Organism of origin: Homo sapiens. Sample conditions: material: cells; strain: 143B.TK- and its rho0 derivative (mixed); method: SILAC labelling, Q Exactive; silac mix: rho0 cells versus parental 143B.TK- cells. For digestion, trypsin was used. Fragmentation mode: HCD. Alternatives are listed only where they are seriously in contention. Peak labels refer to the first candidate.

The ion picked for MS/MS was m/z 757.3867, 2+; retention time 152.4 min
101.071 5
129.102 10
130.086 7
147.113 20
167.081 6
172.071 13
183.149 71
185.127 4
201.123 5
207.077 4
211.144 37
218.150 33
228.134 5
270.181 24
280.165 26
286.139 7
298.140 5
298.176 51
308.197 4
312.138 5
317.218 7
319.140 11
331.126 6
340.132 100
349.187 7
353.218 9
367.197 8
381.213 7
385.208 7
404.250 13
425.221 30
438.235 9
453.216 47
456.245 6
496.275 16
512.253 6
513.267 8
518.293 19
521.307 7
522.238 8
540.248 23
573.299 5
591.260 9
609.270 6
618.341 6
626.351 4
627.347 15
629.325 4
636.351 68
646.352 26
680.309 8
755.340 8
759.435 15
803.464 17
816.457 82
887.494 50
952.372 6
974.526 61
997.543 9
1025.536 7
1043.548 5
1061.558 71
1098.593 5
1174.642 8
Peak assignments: y1 (147.113) | y2 (218.150) | y3 (317.218) | y4 (404.250) | y5 (518.293) | y6 (646.352) | y7 (759.435) | y8 (816.457) | y9 (887.494) | y10 (974.526) | y11 (1061.558) | y12 (1174.642) | y13^2 (636.351) | b3 (340.132) | b4 (453.216) | b5 (540.248) | b8 (755.340) | y1-H2O (129.102) | y1-NH3 (130.086) | y2-NH3 (201.123) | y6-NH3 (629.325) | y11-H2O (1043.548) | y13-H2O^2 (627.347) | b5-H2O (522.238) | b6-H2O (609.270) | b7-H2O (680.309) | a3 (312.138) | a4 (425.221) | a5 (512.253) | internal PL-CO (183.149) | internal PL (211.144) | internal PLS-H2O (280.165) | internal PLS (298.176) | internal PLSS (385.208) | internal PLSSA (456.245) | internal PLSSAG (513.267) | Imm-Q (101.071)
Shortlist:
1. [Gln->pyro-Glu]-QMPLSSAGLQNSVAK (very high)
Modified residues: cyclisation to pyroglutamate on the N-terminus; Formula: C64H108N18O22S; Monoisotopic mass: 1512.7606 Da; Mass error: -1.2 ppm; Intensity explained: 82%; Source protein: MAP7 domain-containing protein 3 (MAP7D3, Q8IWC1); Residues: 199-213; Species: Homo sapiens; Precursor neutral mass: 1512.759 Da; Order not shown by the fragments: Q1-M2